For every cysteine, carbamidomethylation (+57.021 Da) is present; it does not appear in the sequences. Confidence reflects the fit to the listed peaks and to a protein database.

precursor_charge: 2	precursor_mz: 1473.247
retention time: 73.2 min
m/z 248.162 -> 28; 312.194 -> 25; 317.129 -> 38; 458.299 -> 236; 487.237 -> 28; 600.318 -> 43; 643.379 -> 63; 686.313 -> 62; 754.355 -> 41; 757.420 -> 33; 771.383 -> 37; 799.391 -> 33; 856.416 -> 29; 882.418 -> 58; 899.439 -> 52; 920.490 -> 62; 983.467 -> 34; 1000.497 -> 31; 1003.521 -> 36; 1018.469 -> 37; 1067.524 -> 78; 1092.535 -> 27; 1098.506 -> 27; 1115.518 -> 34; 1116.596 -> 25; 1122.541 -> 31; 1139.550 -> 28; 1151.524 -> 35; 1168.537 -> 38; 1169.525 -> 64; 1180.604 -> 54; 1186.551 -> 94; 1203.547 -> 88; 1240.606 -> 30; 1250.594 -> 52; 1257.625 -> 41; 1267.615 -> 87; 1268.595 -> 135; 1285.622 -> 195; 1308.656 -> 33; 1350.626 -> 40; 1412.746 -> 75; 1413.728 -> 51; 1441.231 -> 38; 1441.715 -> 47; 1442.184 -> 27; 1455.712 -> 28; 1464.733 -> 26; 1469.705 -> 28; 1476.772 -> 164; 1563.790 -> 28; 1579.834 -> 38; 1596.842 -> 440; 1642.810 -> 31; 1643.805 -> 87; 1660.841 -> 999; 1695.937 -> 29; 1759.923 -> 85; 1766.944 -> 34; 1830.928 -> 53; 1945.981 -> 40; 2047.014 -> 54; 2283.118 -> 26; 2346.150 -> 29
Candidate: MGQLGLGNQTDAVPSPAQIM(ox)YNGQPITK - very strong
PTMs: oxidation on M20; Matched intensity: 83%; From protein: Protein RCC2 (RCC2, Q9P258); Position in protein: 231-258; Measured neutral mass: 2944.479 Da; Order taken from the database: M1-Q3, L4-G5, G7-N8, P16-A17, G23-Q24, P25-I26, T27-K28
Ion assignments:
- 1660.841: y15
- 1596.842: y15-CH4SO
- 458.299: y4
- 1285.622: b13
- 1476.772: y13
- 1268.595: b13-NH3
- 1186.551: b12
- 1267.615: b13-H2O
- 1643.805: y15-NH3
- 1759.923: y16
- 1067.524: y9
- 1169.525: b12-NH3
- 643.379: y6
- 920.490: y8
- 882.418: b9-NH3
- 1180.604: y10
- 2047.014: y19
- 1830.928: y17
- 899.439: b9
- 1441.715: a15
- 600.318: b6
- 754.355: b8-NH3
- 1257.625: a13
- 1945.981: y18
- 1168.537: b12-H2O
- 317.129: b3
- 1441.231: p-CH4SO++
- 771.383: b8
- 1003.521: y9-CH4SO
- 1766.944: y17-CH4SO
- 1115.518: b11
- 983.467: b10-NH3
- 757.420: y7
- 1308.656: y11
- 1000.497: b10
- 1642.810: y15-H2O
- 2346.150: y22
- 487.237: b5
- 1469.705: b15
- 1563.790: y14
- 248.162: y2
- 1098.506: b11-NH3
- 1464.733: p-NH3++
- 312.194: int. PIT

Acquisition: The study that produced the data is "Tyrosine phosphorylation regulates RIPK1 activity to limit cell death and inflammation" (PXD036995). Taxonomy: Homo sapiens. Experimental condition: strain: HEK293T; material: cells; genotype: overexpression of Flag-tagged human RIPK1; treatment: anti-Flag pull-down of Flag-RIPK1; extract: anti-Flag immunoprecipitate, in-gel tryptic digest. The enzyme used for digestion was trypsin. Fragmentation by HCD; spectra measured on Orbitrap Fusion.